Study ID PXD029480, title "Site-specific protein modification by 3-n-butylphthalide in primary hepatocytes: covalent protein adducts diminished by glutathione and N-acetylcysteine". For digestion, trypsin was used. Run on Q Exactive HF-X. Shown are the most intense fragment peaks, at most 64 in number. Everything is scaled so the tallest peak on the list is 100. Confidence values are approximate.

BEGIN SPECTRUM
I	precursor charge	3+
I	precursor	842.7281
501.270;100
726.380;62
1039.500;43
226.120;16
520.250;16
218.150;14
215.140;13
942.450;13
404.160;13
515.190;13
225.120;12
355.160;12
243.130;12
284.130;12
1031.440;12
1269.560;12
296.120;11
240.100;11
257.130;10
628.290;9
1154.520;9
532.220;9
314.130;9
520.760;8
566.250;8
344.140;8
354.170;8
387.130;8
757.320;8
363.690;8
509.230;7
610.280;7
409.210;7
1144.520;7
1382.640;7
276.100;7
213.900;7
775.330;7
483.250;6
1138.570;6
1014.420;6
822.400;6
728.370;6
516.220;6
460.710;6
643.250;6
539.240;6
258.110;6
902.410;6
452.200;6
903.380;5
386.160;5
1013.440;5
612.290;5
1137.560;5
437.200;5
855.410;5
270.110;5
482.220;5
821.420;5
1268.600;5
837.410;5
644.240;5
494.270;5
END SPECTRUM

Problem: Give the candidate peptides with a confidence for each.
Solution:
1) ELEQQM[Oxidation]QQILDDPSEPQPGEAK (prob. 99%)

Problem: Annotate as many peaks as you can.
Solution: 218.150 is y(2); 501.270 is y(5); 726.380 is y(7); 363.690 is y(7)++; 855.410 is y(8); 942.450 is y(9); 1039.500 is y(10); 520.250 is y(10)++; 1154.520 is y(11); 1269.560 is y(12); 1382.640 is y(13); 243.130 is b(2); 628.290 is b(5); 775.330 is b(6); 903.380 is b(7); 1031.440 is b(8); 1144.520 is b(9); 483.250 is y(5)-H2O; 612.290 is y(6)-NH3; 837.410 is y(8)-H2O; 225.120 is b(2)-H2O; 354.170 is b(3)-H2O; 482.220 is b(4)-H2O; 610.280 is b(5)-H2O; 757.320 is b(6)-H2O; 1013.440 is b(8)-H2O; 1014.420 is b(8)-NH3; 215.140 is a(2); 276.100 is QM[Oxidation] internal; 296.120 is PSE-H2O internal; 314.130 is PSE internal; 355.160 is EPQ internal; 404.160 is QQM[Oxidation] internal; 509.230 is PQPGE internal; 539.240 is PSEPQ internal

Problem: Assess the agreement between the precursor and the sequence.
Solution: The deviation from the calculated m/z of 842.7270 is +1.3 ppm.